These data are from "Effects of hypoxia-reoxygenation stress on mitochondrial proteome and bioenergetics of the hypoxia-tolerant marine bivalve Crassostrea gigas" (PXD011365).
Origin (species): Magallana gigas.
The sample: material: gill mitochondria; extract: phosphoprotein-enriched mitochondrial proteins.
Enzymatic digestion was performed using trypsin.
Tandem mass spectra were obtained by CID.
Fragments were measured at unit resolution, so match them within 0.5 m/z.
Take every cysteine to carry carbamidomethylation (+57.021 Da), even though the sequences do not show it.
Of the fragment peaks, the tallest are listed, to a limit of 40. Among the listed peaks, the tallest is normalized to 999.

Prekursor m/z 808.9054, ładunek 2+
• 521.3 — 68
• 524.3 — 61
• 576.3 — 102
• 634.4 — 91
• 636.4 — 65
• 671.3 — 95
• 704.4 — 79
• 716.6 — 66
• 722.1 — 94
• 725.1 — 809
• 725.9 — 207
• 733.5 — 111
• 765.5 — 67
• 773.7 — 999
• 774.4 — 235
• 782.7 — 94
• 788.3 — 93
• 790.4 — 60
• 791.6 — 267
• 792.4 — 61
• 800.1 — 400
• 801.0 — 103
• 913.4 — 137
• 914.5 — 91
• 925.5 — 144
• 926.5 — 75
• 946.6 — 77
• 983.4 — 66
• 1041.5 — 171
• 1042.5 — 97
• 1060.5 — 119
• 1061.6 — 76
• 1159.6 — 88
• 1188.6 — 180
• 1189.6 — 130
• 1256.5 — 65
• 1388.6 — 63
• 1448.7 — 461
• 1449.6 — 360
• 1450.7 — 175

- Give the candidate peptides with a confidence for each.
  APPYFQNQFYTLK
Posterior probability: 99%

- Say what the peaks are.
  y12²⁺ (773.7), y11²⁺ (725.1), y11 (1448.7), precursor-H2O²⁺ (800.1), y11 M+1 (1449.6), y9 (1188.6), y8 (1041.5), y7 (913.4), y9 M+1 (1189.6), b5 (576.3), y8 M+1 (1042.5), y5 (671.3), y7 M+1 (914.5), b6 (704.4), b8 (946.6), y8²⁺ (521.3), b10 (1256.5), y4 (524.3), a7 (790.4)